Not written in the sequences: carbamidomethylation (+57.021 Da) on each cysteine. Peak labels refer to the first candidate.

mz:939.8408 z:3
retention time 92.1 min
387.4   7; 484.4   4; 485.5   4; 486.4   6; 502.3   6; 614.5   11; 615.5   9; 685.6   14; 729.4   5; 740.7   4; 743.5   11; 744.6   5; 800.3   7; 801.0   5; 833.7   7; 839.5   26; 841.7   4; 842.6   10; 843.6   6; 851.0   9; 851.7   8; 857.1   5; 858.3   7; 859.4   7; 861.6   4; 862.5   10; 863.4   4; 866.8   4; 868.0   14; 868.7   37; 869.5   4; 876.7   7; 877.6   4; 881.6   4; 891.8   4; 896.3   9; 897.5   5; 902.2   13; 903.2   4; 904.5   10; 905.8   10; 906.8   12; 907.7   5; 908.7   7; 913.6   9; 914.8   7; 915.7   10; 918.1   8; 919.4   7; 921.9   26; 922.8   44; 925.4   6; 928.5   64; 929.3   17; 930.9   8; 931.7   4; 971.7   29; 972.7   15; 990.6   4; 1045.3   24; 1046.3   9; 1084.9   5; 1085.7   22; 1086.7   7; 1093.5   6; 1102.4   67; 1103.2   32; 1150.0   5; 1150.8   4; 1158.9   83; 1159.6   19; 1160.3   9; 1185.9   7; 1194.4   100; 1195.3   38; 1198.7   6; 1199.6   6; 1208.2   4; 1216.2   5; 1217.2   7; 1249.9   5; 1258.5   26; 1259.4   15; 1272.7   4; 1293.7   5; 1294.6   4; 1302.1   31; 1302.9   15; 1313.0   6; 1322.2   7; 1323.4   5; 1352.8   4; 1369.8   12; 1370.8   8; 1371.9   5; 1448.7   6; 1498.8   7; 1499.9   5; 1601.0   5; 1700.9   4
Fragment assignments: 387.4 = y3 | 614.5 = y5 | 743.5 = y6 | 842.6 = y7 | 1085.7 = y9 | 1198.7 = y10 | 1369.8 = y12 | 685.6 = y12^2+ | 1498.8 = y13 | 1700.9 = y15 | 851.0 = y15^2+ | 1045.3 = y18^2+ | 1102.4 = y19^2+ | 1158.9 = y20^2+ | 1194.4 = y21^2+ | 1258.5 = y22^2+ | 839.5 = y22^3+ | 1302.1 = y23^2+ | 902.2 = y24^3+ | 502.3 = b5 | 729.4 = b7 | 876.7 = b8 | 1448.7 = b13 | 1216.2 = b22^2+ | 1272.7 = b23^2+ | 484.4 = b5-H2O | 971.7 = y8 or y17^2+ | 744.6 = y6 isotope | 843.6 = y7 isotope | 877.6 = b8 isotope | 1086.7 = y9 isotope | 1370.8 = y12 isotope | 1499.9 = y13 isotope
Best match: NTSKAINFIQTTEGNLNEVEKVLVR [confident, 99%]
PTMs: none
Calculated monoisotopic mass: 2816.5032 Da
Matched intensity: 46%
Cleavages seen: 18 of 24
Neutral mass: 2816.501 Da

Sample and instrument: Species of origin: Borreliella burgdorferi. Gradient profiling of Borrelia burgdorferi lysate on a glycerol gradient to find RNA-binding proteins that co-sediment with small RNAs and nascent mRNAs. Proteins in each gradient fraction of one lysate were identified by label-free LC-MS/MS; candidate proteins were then tested for RNA chaperone activity in vitro. Experimental condition: run type: fraction series; strain: B31-5A4; material: cell lysate; medium: BSK-II medium; extract: glycerol gradient 10-40% fraction; fraction: fraction 1. The protease here was trypsin. For these measurements the instrument was LTQ Orbitrap Velos and fragmentation was done by CID. Fragment masses are of low resolution, good to about 0.5 m/z.